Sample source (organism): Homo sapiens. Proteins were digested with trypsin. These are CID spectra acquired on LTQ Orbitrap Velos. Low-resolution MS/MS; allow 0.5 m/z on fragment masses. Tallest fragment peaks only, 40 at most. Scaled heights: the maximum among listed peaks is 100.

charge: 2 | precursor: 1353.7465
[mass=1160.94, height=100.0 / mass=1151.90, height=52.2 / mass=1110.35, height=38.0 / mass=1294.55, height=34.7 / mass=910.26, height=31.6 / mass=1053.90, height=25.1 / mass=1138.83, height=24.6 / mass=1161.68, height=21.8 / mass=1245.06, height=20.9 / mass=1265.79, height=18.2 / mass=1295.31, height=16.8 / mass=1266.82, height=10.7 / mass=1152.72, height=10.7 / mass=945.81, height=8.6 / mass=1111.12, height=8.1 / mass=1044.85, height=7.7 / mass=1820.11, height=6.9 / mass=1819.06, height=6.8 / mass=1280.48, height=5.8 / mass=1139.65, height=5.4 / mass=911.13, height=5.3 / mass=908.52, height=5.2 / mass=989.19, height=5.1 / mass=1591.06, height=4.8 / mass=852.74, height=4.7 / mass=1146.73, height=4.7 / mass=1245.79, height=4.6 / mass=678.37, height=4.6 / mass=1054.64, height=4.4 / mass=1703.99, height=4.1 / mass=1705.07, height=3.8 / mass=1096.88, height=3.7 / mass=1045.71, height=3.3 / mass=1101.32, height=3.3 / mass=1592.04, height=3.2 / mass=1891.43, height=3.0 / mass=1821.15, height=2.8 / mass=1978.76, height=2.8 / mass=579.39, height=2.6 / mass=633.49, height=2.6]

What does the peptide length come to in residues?
Length: 21 residues.

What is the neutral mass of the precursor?
M = (m/z − 1.00728) × 2 = 2705.478 Da.

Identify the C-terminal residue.
Threonine (T)

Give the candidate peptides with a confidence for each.
(tmt)-TFTVTEK(tmt)PEVIDASELTPAVT
Posterior probability: 99%
Other candidates: none

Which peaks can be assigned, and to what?
579.39: b3+; 678.37: b4+; 852.74: b11++; 908.52: b6+; 910.26: b12++; 945.81: b13++; 989.19: b14++; 1053.90: b15++; 1110.35: b16++; 1151.90: b17-H2O++; 1160.94: b17++; 1245.06: b19++; 1265.79: b7+; 1266.82: b7+ iso1; 1294.55: b20++; 1591.06: b10+; 1592.04: b10+ iso1; 1703.99: b11+; 1705.07: b11+ iso1; 1819.06: b12+; 1820.11: b12+ iso1

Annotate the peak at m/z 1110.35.
What appears at m/z 1110.35 is b16++, namely the first 16 residues (TFTVTEKPEVIDASEL), charge 2+.

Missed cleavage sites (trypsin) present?
There are none.

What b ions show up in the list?
b3, b4, b6, b7, b10, b11, b12, b13, b14, b15, b16, b17, b19 and b20.

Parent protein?
Immunoglobulin G-binding protein G (spg, P06654, Streptococcus sp.), residues 277 to 297.